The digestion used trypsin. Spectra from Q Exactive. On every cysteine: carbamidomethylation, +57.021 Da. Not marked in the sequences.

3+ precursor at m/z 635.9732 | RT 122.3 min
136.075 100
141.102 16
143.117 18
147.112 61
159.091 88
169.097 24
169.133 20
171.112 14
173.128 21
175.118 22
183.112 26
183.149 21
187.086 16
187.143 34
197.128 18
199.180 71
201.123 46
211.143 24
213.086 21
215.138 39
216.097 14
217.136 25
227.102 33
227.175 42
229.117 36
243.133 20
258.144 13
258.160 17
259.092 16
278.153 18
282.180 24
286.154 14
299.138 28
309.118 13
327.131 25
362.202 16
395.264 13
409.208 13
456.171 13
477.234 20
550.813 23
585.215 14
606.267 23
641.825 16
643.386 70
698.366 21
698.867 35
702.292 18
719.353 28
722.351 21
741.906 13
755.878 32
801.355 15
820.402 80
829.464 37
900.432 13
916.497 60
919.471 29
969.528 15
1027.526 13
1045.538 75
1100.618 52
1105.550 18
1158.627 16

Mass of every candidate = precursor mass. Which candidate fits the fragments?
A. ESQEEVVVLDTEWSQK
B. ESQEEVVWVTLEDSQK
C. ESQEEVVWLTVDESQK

Best fit: B

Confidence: 0.99
Fragment annotation: immonium W at 159.091 | y7 at 820.402 | y1 at 147.112 | y8 at 919.471 | y6 at 719.353 | b3-H2O at 327.131 | y5 at 606.267 | y4 at 477.234 | b6 at 702.292 | y9 at 1105.550 | y3 at 362.202 | b7 at 801.355 | b5-H2O at 585.215 | y2-NH3 at 258.144 | b4-H2O at 456.171